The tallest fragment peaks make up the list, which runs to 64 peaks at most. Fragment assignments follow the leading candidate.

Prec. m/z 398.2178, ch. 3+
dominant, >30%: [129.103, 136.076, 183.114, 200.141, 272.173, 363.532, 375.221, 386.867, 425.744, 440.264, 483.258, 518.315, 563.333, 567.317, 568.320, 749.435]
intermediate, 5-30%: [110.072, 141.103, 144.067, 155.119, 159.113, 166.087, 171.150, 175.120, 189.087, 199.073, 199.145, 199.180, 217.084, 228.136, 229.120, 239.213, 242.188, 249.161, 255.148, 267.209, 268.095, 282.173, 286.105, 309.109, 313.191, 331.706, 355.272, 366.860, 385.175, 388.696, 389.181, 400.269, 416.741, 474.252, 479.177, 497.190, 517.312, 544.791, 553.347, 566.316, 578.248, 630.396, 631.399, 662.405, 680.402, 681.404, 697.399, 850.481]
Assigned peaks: 175.12 is y_1 +R | 272.17 is y_2 +P | 400.27 is y_3 +K | 563.33 is y_4 +Y | 282.17 is y_4++ | 662.41 is y_5 +V | 331.71 is y_5++ | 749.44 is y_6 +S | 375.22 is y_6++ | 850.48 is y_7 +T | 425.74 is y_7++ | 483.26 is y_8++ +D | 228.14 is b_2 +NL | 255.15 is y_2-NH3 | 416.74 is y_7-H2O++ | 474.25 is y_8-H2O++ | 200.14 is a_2 | 189.09 is internal TS | 199.07 is internal DT-H2O | 217.08 is internal DT | 229.12 is internal LD | 136.08 is immonium Y
Putative peptide: NLDTSVYKPR [almost certain, 99%]
Formula: C52H85N15O17; Monoisotopic mass: 1191.6248 Da; Error: +5.7 ppm; Explained intensity: 46%; Neutral mass: 1191.632 Da; Residues whose order the peaks leave open: N1-L2

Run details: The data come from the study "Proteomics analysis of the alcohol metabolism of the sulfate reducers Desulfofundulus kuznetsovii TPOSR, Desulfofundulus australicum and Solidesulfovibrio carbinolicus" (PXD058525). Sample conditions: material: cells; genotype: wild type; treatment: electron donor: methanol; dose: 20 mM; medium: sulfate basal medium with cobalt and vitamin B12; time: mid-exponential phase. Digest: trypsin. The fragmentation method was HCD, and the measurements were made on Orbitrap Exploris 480.